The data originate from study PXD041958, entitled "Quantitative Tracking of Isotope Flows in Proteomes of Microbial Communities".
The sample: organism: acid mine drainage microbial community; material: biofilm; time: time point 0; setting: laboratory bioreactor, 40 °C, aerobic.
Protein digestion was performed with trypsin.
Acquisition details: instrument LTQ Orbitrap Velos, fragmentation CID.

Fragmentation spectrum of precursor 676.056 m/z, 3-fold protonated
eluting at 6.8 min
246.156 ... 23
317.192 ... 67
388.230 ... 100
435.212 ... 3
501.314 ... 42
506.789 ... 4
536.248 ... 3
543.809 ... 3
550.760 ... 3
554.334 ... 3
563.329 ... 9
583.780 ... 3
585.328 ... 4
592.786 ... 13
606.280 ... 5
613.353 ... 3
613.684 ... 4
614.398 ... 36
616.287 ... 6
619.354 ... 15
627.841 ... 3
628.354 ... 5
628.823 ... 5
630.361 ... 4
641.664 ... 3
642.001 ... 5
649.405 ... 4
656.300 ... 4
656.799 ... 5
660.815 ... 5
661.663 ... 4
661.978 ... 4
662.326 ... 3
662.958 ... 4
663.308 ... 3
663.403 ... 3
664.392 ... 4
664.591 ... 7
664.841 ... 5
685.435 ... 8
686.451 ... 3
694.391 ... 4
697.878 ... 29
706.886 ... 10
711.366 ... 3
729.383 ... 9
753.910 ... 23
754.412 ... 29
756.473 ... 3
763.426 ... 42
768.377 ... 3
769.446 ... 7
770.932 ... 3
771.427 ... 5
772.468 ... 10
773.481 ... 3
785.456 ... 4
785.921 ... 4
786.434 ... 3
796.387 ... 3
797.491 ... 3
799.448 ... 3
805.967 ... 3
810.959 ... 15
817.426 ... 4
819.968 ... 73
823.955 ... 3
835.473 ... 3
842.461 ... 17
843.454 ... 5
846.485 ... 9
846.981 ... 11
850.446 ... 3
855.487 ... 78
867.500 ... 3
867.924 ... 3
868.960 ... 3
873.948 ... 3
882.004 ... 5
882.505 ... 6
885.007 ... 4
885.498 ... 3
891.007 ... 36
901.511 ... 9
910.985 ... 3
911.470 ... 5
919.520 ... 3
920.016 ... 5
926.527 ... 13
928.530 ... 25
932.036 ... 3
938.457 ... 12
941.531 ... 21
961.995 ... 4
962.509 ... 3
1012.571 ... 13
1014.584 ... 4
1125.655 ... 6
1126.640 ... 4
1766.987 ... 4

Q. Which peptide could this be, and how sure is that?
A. GISQETLIVALESALLAAAR - 0.99

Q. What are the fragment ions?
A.
246.16 y(2)+ +AR
317.19 y(3)+ +A
388.23 y(4)+ +A
501.31 y(5)+ +L
614.40 y(6)+ +L
685.44 y(7)+ +A
772.47 y(8)+ +S
901.51 y(9)+ +E
1014.58 y(10)+ +L
885.01 y(17)++
928.53 y(18)++ +S
619.35 y(18)+++
616.29 b(6)+
729.38 b(7)+ +L
842.46 b(8)+ +I
941.53 b(9)+ +V
1012.57 b(10)+ +A
1125.66 b(11)+ +L
919.52 y(18)-H2O++
920.02 y(18)-NH3++
711.37 b(7)-H2O+